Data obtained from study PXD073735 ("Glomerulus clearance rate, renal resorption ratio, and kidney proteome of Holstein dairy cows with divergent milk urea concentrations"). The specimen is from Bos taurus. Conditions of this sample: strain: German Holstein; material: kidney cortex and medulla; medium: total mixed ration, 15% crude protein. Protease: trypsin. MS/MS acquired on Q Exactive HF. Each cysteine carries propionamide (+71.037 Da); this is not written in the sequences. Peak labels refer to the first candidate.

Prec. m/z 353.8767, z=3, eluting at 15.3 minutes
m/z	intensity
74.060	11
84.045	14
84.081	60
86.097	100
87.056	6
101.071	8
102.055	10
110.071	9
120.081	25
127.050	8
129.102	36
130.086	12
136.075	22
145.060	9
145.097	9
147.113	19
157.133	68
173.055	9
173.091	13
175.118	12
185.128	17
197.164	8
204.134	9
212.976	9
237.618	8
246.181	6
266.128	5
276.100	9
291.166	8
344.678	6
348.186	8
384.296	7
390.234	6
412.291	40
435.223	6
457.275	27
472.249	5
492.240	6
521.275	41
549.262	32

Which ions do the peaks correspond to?
y1 +K (147.113); y1^2 (74.060); y2 +G (204.134); y3 +S (291.166); y4 +G (348.186); y5 +S (435.223); y6 +G (492.240); y7 +G (549.262); b4 (412.291); y1-H2O (129.102); y1-NH3 (130.086); y6-H2O^2 (237.618); y7-H2O^2 (266.128); a4 (384.296); imm. K-NH3 (84.081); imm. L/I (86.097)

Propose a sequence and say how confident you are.
* KVAIVGGSGSGK (prob. 0.99)

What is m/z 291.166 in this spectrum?
Peak at m/z 291.166, assigned y3: the last 3 residues (SGK), charge 1+.

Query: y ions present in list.
y1, y2, y3, y4, y5, y6 and y7.

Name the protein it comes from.
Iron-sulfur clusters transporter ABCB7, mitochondrial (ABCB7, E1BPL3), residues 500 to 511.